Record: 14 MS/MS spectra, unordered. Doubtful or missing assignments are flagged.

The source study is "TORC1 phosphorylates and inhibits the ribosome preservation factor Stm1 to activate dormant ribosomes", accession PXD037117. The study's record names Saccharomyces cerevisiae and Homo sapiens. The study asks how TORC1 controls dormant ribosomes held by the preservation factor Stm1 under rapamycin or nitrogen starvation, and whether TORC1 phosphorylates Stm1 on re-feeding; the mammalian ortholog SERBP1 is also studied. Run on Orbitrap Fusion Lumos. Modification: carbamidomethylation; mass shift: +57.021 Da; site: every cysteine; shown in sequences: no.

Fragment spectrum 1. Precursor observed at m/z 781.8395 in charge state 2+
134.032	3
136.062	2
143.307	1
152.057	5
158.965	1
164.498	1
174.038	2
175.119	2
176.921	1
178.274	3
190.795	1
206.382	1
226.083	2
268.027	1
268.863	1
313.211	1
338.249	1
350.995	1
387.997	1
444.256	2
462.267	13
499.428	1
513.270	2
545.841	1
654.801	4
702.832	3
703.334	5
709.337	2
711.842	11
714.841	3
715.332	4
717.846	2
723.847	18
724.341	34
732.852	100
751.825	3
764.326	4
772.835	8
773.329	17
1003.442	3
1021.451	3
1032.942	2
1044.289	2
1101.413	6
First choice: none found

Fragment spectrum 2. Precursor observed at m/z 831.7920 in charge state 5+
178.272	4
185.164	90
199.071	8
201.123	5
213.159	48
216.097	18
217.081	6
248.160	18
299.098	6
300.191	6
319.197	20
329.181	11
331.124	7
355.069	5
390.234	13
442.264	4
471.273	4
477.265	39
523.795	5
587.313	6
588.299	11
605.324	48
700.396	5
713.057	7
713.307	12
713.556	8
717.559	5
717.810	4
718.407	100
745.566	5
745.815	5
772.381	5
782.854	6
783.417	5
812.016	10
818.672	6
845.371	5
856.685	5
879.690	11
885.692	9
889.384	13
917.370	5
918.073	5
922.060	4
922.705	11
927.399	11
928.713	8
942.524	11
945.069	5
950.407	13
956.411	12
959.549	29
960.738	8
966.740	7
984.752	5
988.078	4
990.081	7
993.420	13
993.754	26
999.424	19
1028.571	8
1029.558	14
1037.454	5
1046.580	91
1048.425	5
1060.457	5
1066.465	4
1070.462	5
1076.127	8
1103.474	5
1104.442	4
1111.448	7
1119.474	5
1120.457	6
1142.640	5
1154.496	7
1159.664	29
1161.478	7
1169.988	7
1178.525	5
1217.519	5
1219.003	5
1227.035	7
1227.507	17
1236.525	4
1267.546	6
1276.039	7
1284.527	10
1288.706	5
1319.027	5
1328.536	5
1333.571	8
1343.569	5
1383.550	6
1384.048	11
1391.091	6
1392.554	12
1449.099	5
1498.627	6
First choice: unassigned

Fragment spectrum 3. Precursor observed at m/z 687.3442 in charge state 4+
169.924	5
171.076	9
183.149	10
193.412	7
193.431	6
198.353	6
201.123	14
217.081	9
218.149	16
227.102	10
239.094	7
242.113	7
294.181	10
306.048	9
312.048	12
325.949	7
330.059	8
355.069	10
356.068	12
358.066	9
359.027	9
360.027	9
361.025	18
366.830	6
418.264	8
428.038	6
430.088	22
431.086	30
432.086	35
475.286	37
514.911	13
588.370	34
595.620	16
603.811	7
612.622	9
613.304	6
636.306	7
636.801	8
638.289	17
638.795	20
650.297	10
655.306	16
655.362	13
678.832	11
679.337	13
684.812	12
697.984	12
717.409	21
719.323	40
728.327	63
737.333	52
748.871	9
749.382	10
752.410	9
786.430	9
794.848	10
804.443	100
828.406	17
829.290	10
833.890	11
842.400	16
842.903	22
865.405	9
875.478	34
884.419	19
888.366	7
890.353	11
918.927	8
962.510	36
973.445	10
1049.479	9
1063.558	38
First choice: no reliable match

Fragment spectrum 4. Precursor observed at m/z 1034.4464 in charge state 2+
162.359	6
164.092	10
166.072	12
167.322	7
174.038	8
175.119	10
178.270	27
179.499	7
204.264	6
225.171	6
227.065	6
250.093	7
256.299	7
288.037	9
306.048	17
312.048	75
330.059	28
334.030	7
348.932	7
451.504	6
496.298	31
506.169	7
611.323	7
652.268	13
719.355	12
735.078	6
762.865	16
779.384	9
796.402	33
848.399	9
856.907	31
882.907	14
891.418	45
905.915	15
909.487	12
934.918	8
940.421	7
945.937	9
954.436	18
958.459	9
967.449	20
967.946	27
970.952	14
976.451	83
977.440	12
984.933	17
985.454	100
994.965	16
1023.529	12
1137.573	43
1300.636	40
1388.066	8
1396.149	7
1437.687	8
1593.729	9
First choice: TSS[Phospho]TSSHYNNINADLHAR
Match probability: 0.65
Runners-up: TSSTS[Phospho]SHYNNINADLHAR (0.20)
The peaks do not settle the modification site.
Ions assigned for the leading candidate: y1 at 175.12, y4 at 496.30, y5 at 611.32, y12(2+) at 719.36, y13(2+) at 762.87, y7-NH3 at 779.38, y7 at 796.40, y15-NH3(2+) at 848.40, y15(2+) at 856.91, y16-H3PO4(2+) at 891.42, y8 at 909.49, precursor-H3PO4(2+) at 985.45, y9 at 1023.53, y10 at 1137.57, y11 at 1300.64, y12 at 1437.69

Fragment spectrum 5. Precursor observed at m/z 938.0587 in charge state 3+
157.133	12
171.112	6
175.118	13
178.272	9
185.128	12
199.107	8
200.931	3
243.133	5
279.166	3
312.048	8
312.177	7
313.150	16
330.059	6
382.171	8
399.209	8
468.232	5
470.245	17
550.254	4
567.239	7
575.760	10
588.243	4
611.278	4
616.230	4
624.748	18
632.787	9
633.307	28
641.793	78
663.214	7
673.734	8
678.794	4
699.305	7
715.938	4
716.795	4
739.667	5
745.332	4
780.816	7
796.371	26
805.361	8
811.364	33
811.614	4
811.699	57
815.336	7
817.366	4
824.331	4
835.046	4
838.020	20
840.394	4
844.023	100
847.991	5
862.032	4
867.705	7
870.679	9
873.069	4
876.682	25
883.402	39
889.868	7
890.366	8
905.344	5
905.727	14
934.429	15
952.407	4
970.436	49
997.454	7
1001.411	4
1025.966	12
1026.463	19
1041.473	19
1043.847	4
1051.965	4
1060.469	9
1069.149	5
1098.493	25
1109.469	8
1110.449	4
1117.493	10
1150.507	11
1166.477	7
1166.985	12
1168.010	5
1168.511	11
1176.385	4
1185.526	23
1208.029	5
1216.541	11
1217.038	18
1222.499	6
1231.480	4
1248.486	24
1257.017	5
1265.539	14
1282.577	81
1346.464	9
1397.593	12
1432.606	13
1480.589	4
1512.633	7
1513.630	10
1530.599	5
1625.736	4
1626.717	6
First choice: LAPTNS[Phospho]GGS[Phospho]GGKLDDPSGASSYYASHR
Match probability: 0.95
Theoretical neutral mass: 2811.1538 Da
Mass error: +0.2 ppm
Backbone bonds with an ion: 16 of 26
Ions assigned: a2 at 157.13, internal-PT-CO at 171.11, y1 at 175.12, b2 at 185.13, internal-PT at 199.11, y2 at 312.18, internal-PTN at 313.15, y3 at 399.21, y4 at 470.25, y12-H2O(2+) at 632.79, y5 at 633.31, y12(2+) at 641.79, y13(2+) at 699.31, y6 at 796.37, y25(3+) at 876.68, y7 at 883.40, y18(2+) at 934.43, y8 at 970.44, y20-H3PO4(2+) at 997.45, y21-H3PO4(2+) at 1025.97, y21-H3PO4(2+) M+1 at 1026.46, y9 at 1041.47, y10 at 1098.49, y22-H3PO4(2+) at 1109.47, y23-H3PO4(2+) at 1166.48, y23-H3PO4(2+) M+1 at 1166.99, y11 at 1185.53, y12 at 1282.58, y13 at 1397.59, b15-H3PO4 at 1432.61, y14 at 1512.63, y14 M+1 at 1513.63

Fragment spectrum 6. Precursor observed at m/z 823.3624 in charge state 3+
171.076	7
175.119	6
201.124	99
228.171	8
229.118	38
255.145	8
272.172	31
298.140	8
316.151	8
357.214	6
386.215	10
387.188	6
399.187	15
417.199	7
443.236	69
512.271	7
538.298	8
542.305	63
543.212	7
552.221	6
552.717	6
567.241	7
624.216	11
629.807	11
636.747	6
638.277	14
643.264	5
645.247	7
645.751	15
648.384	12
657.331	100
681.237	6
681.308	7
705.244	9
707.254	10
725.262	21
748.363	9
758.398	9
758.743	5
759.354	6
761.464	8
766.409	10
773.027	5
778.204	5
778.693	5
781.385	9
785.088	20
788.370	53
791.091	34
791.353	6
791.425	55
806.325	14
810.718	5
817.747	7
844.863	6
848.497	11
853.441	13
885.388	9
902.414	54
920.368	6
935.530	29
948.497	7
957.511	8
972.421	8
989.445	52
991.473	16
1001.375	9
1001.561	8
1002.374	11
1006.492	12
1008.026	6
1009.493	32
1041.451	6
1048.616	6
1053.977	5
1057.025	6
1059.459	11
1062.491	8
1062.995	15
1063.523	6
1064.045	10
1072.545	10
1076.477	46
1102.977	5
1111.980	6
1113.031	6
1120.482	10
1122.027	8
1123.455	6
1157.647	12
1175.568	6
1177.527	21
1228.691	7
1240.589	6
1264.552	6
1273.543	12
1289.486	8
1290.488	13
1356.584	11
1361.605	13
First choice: DLSTLVHSSS[Phospho]PSTSSNMDVGNPR
Match probability: 0.65
Runners-up: DLSTLVHSS[Phospho]SPSTSSNMDVGNPR (0.30)
The peaks do not settle the modification site.
Ions assigned for the leading candidate: y1 at 175.12, a2 at 201.12, b2 at 229.12, y2-NH3 at 255.15, y2 at 272.17, b3-H2O at 298.14, b3 at 316.15, y3 at 386.22, b4-H2O at 399.19, b4 at 417.20, y4 at 443.24, b5-H2O at 512.27, y5 at 542.31, y6 at 657.33, y13(2+) at 681.31, b7 at 766.41, y7 at 788.37, b8 at 853.44, y8-NH3 at 885.39, y8 at 902.41, y17(2+) at 920.37, y9-NH3 at 972.42, y9 at 989.45, b10-H3PO4 at 1009.49, y10-NH3 at 1059.46, y10 at 1076.48, y21-NH3(2+) at 1111.98, y21(2+) at 1120.48, y11 at 1177.53, y12 at 1264.55, b12-H2O at 1273.54, y13 at 1361.61

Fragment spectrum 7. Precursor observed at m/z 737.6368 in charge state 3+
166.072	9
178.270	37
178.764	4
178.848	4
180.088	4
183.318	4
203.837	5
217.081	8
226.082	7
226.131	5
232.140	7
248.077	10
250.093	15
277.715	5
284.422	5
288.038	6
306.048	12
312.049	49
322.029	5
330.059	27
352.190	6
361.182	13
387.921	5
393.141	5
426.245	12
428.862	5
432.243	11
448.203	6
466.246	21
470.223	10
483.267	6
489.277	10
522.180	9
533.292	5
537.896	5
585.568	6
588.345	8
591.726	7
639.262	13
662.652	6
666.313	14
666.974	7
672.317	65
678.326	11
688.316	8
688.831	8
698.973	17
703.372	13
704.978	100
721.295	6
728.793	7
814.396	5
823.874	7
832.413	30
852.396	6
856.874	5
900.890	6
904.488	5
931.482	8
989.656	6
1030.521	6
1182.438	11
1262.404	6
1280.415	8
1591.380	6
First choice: RS[Phospho]SIGSQDS[Phospho]SDVEDVKEGR
Match probability: 0.30
Runners-up: RS[Phospho]SIGS[Phospho]QDSSDVEDVKEGR (0.25); RSS[Phospho]IGSQDS[Phospho]SDVEDVKEGR (0.20); RSS[Phospho]IGS[Phospho]QDSSDVEDVKEGR (0.15)
The peaks do not settle the modification site.
Ions assigned for the leading candidate: b2-H3PO4 at 226.13, y2 at 232.14, y6(2+) at 352.19, y3 at 361.18, b4-H3PO4 at 426.25, y8(2+) at 466.25, b5-H3PO4 at 483.27, y4 at 489.28, y5 at 588.35, b11-H3PO4(2+) at 591.73, y6 at 703.37, precursor-H3PO4(3+) at 704.98, y7-H2O at 814.40, y7 at 832.41, y16(2+) at 900.89, y8 at 931.48, b11-H3PO4 at 1182.44, b11-H2O at 1262.40, b11 at 1280.42

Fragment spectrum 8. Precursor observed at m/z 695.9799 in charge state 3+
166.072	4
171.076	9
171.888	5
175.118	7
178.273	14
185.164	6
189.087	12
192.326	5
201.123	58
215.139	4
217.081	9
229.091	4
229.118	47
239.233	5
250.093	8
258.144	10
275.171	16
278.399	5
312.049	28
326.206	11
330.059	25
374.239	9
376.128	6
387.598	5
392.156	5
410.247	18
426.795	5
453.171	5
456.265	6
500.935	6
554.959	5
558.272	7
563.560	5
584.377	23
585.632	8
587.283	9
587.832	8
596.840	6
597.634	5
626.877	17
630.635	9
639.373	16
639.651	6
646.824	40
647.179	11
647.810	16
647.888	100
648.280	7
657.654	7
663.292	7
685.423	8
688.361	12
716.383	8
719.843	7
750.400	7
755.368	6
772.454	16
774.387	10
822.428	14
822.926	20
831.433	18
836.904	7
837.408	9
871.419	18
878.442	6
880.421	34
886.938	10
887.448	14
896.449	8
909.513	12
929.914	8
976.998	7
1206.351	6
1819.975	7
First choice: VESGS[Phospho]QQTS[Phospho]IHSTPIVQK
Match probability: 0.45
Runners-up: VESGS[Phospho]QQT[Phospho]SIHSTPIVQK (0.40); VESGSQQT[Phospho]S[Phospho]IHSTPIVQK (0.05)
The peaks do not settle the modification site.
Ions assigned for the leading candidate: a2 at 201.12, b2 at 229.12, y2-NH3 at 258.14, y2 at 275.17, y3 at 374.24, y5 at 584.38, y11-H3PO4(2+) at 596.84, y6 at 685.42, y7 at 772.45, y15-H3PO4(2+) at 836.90, y15-H3PO4(2+) M+1 at 837.41, y16-H3PO4(2+) at 880.42, y8 at 909.51

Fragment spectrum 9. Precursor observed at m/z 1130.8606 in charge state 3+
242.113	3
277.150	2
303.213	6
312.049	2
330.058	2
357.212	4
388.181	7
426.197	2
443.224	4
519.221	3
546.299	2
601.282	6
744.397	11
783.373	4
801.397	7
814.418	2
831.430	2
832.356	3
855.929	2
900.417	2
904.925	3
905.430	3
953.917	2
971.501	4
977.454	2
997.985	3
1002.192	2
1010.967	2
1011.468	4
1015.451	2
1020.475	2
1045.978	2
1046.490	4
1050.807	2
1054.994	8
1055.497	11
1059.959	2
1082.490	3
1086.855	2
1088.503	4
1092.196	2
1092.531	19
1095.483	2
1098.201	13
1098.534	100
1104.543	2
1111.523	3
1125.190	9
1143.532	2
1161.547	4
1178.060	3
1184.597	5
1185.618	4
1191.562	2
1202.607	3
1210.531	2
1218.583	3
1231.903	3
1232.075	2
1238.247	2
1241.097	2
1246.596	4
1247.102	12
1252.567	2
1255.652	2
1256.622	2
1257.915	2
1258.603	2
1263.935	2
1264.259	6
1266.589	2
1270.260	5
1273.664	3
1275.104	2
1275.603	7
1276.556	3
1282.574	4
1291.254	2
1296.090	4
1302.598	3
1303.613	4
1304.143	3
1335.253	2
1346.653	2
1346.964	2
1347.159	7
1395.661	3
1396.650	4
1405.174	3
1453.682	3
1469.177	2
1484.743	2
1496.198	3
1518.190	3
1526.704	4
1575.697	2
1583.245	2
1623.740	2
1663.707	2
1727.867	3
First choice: KLDEDSIGLTLSPDKDHEDGS[Phospho]QVSPTQDRK
Match probability: 0.65
Runners-up: KLDEDSIGLTLSPDKDHEDGSQVS[Phospho]PTQDRK (0.30)
The peaks do not settle the modification site.
Ions assigned for the leading candidate: y2 at 303.21, b3 at 357.21, y4 at 546.30, b5 at 601.28, y6 at 744.40, b7 at 801.40, y7 at 831.43, y14(2+) at 832.36, b16-NH3(2+) at 855.93, y16-H3PO4(2+) at 904.93, y16-H3PO4(2+) M+1 at 905.43, y16(2+) at 953.92, b9 at 971.50, y18-H3PO4(2+) at 1010.97, y18-H3PO4(2+) M+1 at 1011.47, b19-NH3(2+) at 1046.49, b19(2+) at 1054.99, b19(2+) M+1 at 1055.50, y18(2+) at 1059.96, precursor-H3PO4(3+) at 1098.20, precursor-NH3(3+) at 1125.19, y21-H3PO4(2+) at 1161.55, y11-H3PO4 at 1184.60, y11-H3PO4 M+1 at 1185.62, y21(2+) at 1210.53, y23-H3PO4(2+) at 1246.60, y23-H3PO4(2+) M+1 at 1247.10, b24-H3PO4(2+) at 1275.10, y11 at 1282.57, y25-H3PO4(2+) at 1346.65, b14 at 1484.74, y14 at 1663.71, b16 at 1727.87

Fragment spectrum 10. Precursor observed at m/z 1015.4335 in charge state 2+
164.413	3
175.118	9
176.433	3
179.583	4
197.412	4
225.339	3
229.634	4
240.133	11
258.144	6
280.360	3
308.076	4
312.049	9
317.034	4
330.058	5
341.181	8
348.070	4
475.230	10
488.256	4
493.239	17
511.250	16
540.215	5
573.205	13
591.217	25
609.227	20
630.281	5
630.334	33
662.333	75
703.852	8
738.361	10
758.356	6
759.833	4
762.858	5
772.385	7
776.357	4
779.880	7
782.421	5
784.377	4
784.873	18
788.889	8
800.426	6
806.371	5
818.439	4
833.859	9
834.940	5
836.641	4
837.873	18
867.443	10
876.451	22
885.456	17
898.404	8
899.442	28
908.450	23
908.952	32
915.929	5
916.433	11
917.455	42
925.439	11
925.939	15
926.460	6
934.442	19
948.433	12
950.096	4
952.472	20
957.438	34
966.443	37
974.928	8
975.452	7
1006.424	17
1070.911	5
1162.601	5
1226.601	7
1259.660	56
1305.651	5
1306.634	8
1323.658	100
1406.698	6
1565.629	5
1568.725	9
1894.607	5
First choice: EKT[Phospho]ST[Phospho]PPLPM[Oxidation]HFNAQR
Match probability: 0.70
Runners-up: EKTS[Phospho]T[Phospho]PPLPM[Oxidation]HFNAQR (0.30)
The peaks do not settle the modification site.
Ions assigned for the leading candidate: y1 at 175.12, b2-H2O at 240.13, b2 at 258.14, b3-H3PO4 at 341.18, y4 at 488.26, b5-H3PO4 at 609.23, y11-CH4SO(2+) at 630.33, y11(2+) at 662.33, y12-H3PO4(2+) at 703.85, y6 at 772.39, y14-H3PO4(2+) at 837.87, y8-CH4SO at 952.47, precursor-H3PO4(2+) at 966.44, precursor-H2O(2+) at 1006.42, y10-CH4SO at 1162.60, y10 at 1226.60, y11-CH4SO at 1259.66, y11-NH3 at 1306.63, y11 at 1323.66, y12-H3PO4 at 1406.70

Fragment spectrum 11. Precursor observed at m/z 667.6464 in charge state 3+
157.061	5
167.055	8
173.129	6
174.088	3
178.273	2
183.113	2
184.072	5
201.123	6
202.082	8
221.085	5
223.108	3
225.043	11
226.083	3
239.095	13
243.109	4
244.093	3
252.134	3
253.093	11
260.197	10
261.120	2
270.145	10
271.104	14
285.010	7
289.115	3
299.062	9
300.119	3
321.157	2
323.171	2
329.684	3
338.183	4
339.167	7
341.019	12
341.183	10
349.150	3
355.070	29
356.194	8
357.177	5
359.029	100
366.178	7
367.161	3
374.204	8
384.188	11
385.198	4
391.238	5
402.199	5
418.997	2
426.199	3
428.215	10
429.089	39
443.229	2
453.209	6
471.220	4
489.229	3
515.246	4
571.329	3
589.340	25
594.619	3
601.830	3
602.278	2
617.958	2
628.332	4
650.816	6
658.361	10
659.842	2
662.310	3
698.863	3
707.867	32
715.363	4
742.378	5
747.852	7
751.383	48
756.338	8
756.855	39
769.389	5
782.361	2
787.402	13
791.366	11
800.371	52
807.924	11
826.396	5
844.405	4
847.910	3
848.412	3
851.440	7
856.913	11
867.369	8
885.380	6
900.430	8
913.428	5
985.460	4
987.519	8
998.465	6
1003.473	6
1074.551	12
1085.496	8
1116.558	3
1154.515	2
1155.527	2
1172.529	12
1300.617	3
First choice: GGSSLSPDKSSLES[Phospho]PTMLK
Match probability: 0.99
Theoretical neutral mass: 1999.9173 Da
Mass error: +0.0 ppm
Backbone bonds with an ion: 13 of 18
Ions assigned: internal-SL-CO at 173.13, a3 at 174.09, internal-SL-H2O at 183.11, b3-H2O at 184.07, internal-SL at 201.12, b3 at 202.08, y2 at 260.20, a4 at 261.12, b4-H2O at 271.10, b4 at 289.12, internal-SPD at 300.12, y6-H3PO4(2+) at 329.68, internal-PDK at 341.18, a5 at 374.20, b5-H2O at 384.19, b5-H2O M+1 at 385.20, y3 at 391.24, b5 at 402.20, internal-SPDK at 428.22, internal-PTML at 443.23, b6-H2O at 471.22, b6 at 489.23, internal-PDKSS at 515.25, y5-H2O at 571.33, y5 at 589.34, y11-H3PO4(2+) at 601.83, internal-PDKSSL at 628.33, y11(2+) at 650.82, y6-H3PO4 at 658.36, y13-H3PO4(2+) at 707.87, y13-H2O(2+) at 747.85, y14-H3PO4(2+) at 751.38, y6 at 756.34, y13(2+) at 756.86, y7-H3PO4 at 787.40, y14-H2O(2+) at 791.37, y14(2+) at 800.37, y15-H3PO4(2+) at 807.92, y15-H2O(2+) at 847.91, y15-H2O(2+) M+1 at 848.41, y16-H3PO4(2+) at 851.44, y15(2+) at 856.91, y7-H2O at 867.37, y7 at 885.38, y16(2+) at 900.43, b11-H2O at 985.46, y9-H3PO4 at 987.52, y8 at 998.47, b11 at 1003.47, y10-H3PO4 at 1074.55, y9 at 1085.50, b12 at 1116.56, y10-H2O at 1154.52, y10-H2O M+1 at 1155.53, y10 at 1172.53, y11 at 1300.62

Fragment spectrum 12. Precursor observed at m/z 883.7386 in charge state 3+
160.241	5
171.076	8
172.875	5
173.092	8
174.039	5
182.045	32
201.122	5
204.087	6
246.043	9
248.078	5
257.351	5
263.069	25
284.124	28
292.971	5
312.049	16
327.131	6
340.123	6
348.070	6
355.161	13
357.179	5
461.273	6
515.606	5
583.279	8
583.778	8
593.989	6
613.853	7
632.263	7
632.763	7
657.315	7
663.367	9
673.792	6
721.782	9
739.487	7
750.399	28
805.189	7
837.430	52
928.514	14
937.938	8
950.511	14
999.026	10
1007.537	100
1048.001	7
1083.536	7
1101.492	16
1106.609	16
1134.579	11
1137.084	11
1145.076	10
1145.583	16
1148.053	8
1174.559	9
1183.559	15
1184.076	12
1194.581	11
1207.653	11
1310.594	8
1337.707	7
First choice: none found

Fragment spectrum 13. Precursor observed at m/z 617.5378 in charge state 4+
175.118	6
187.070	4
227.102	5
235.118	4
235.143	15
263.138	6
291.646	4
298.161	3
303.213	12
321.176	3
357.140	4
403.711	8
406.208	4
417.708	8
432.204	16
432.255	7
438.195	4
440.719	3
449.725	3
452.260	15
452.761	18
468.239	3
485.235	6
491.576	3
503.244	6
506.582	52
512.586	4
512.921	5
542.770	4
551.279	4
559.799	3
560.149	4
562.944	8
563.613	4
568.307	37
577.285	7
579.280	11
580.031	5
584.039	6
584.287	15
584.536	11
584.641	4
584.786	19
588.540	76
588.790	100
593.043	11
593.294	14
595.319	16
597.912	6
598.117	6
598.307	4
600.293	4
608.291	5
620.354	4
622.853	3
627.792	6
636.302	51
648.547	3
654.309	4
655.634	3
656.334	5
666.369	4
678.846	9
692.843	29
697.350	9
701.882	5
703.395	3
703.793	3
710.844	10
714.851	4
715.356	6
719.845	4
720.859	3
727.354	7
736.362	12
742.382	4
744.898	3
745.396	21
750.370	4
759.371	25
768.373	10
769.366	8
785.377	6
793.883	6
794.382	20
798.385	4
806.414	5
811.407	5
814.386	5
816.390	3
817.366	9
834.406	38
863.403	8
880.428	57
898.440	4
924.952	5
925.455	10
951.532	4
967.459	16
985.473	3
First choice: KGESTPPHPPENLSSS[Phospho]FYEKR
Match probability: 0.90
Runners-up: KGESTPPHPPENLSS[Phospho]SFYEKR (0.05)
The peaks do not settle the modification site.
Theoretical neutral mass: 2466.1217 Da
Mass error: +0.2 ppm
Backbone bonds with an ion: 13 of 20
Ions assigned for the leading candidate: y1 at 175.12, b6-H2O(2+) at 291.65, y4(2+) at 298.16, y2 at 303.21, y6-H3PO4(2+) at 406.21, b8(2+) at 417.71, y3 at 432.26, internal-PPEN at 438.20, y7-H3PO4(2+) at 449.73, b5-H2O at 485.24, b5 at 503.24, internal-PPENL at 551.28, b11(2+) at 579.28, precursor-H3PO4(4+) at 593.04, precursor-H3PO4(4+) M+1 at 593.29, y4 at 595.32, b6 at 600.29, b12-NH3(2+) at 627.79, b12(2+) at 636.30, y16(3+) at 655.63, b13(2+) at 692.84, b7 at 697.35, y12-H3PO4(2+) at 719.85, b14-H2O(2+) at 727.35, b14(2+) at 736.36, y5 at 742.38, y13-H3PO4(2+) at 768.37, a8 at 806.41, y6-H3PO4 at 811.41, b16-H3PO4(2+) at 814.39, b8-H2O at 816.39, y13(2+) at 817.37, b8 at 834.41, y7-H3PO4 at 898.44, y8-H3PO4 at 985.47

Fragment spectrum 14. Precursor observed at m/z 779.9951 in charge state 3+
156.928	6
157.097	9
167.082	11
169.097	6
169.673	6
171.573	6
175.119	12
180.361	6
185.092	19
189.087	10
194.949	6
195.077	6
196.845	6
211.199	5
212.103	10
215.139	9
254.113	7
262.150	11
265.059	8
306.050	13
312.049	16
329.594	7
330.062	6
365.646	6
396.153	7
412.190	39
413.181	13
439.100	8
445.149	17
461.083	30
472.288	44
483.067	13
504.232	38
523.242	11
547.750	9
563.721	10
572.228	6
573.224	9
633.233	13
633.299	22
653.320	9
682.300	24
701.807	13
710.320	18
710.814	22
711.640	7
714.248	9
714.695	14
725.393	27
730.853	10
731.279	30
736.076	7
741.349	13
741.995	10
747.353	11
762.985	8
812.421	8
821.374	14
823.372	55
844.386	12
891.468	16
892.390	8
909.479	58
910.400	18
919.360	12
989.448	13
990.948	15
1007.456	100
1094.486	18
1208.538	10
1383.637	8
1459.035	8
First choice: TSPS[Phospho]PTGPNPNNSPSPSS[Phospho]PISR
Match probability: 0.70
Runners-up: TS[Phospho]PSPTGPNPNNSPSPSS[Phospho]PISR (0.10); TSPS[Phospho]PTGPNPNNSPSPS[Phospho]SPISR (0.10)
The peaks do not settle the modification site.
Ions assigned for the leading candidate: internal-SP-CO at 157.10, internal-SP-H2O at 167.08, y1 at 175.12, internal-SP at 185.09, b2 at 189.09, internal-PN at 212.10, y2 at 262.15, internal-PS[Phospho] at 265.06, y7(2+) at 412.19, internal-PNNS at 413.18, y4 at 472.29, y9(2+) at 504.23, y10(2+) at 547.75, b6-H2O at 633.23, y13-NH3(2+) at 701.81, y13(2+) at 710.32, y13(2+) M+1 at 710.81, y7-H3PO4 at 725.39, y8-H3PO4 at 812.42, b9-H3PO4 at 821.37, y7 at 823.37, y16(2+) at 844.39, y8-H2O at 892.39, y9-H3PO4 at 909.48, y8 at 910.40, b9 at 919.36, y9-H2O at 989.45, y9 at 1007.46, y10 at 1094.49, y11 at 1208.54